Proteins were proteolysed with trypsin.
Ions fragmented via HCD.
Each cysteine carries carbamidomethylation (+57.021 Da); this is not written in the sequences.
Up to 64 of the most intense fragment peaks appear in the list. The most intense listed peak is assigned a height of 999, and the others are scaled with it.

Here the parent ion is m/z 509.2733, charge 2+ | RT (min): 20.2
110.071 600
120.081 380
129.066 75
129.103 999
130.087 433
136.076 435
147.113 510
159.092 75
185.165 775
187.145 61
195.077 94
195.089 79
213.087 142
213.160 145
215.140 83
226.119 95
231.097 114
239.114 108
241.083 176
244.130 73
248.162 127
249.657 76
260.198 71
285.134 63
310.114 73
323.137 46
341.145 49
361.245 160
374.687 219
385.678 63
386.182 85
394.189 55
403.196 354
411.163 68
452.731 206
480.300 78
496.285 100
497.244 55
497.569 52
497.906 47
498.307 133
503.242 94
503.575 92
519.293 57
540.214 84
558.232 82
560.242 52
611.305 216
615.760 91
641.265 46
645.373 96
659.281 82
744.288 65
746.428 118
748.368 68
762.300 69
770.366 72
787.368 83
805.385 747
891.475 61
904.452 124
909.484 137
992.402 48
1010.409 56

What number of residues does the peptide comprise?
9 residues.

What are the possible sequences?
#1 LVGHDTFTK 0.99

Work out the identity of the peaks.
y1-H2O 129.10
a2 185.17
y7 805.39
imm H 110.07
y1 147.11
y1-NH3 130.09
imm F 120.08
y7^2 403.20
y6^2 374.69
y5 611.31
y8^2 452.73
b2 213.16
y2 248.16
y8 904.45
y7-H2O 787.37
GH internal 195.09
GHD internal 310.11
y6 748.37
GHDT internal 411.16
y7-H2O^2 394.19

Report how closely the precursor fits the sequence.
The m/z should be 509.2718 in theory, so the error is +2.9 ppm.

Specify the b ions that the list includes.
b2.